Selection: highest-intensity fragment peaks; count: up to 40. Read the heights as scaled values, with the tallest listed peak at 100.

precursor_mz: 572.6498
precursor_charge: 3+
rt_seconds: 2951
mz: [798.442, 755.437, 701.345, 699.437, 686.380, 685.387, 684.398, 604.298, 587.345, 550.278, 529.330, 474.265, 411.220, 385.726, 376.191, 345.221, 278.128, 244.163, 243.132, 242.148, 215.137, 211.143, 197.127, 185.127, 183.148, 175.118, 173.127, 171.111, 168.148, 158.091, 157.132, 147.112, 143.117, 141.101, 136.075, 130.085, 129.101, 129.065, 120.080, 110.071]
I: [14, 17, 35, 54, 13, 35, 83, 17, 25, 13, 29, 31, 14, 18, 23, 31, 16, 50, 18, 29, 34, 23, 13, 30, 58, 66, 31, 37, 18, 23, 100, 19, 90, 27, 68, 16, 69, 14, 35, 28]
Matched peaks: 175.118 y1 +R, 345.221 y3 +AV, 474.265 y4 +E, 587.345 y5 +L, 684.398 y6 +P, 755.437 y7 +A, 798.442 b6, 158.091 y1-NH3, 411.220 APLE internal, 136.075 immonium Y
Shortlist: {"IDRDK[Carbamidomethyl]LYAPLEAVR": 0.35, "[Carbamidomethyl]-IDRDKLYAPLEAVR": 0.30, "IDRD[Carbamidomethyl]KLYAPLEAVR": 0.05, "ID[Carbamidomethyl]RDKLYAPLEAVR": 0.05, "something else": 0.25}
The peaks do not settle the modification site.

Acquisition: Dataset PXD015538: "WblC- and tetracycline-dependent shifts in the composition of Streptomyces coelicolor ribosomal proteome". The sample material stems from Streptomyces coelicolor A3(2). Sample details: strain: A3(2); material: 70S ribosome fraction; genotype: wblC deletion mutant; treatment: tetracycline; dose: 0.25 µg/ml; time: 2 h. The peptides come from proteins digested with trypsin. MS instrument: Q Exactive | fragmentation: HCD.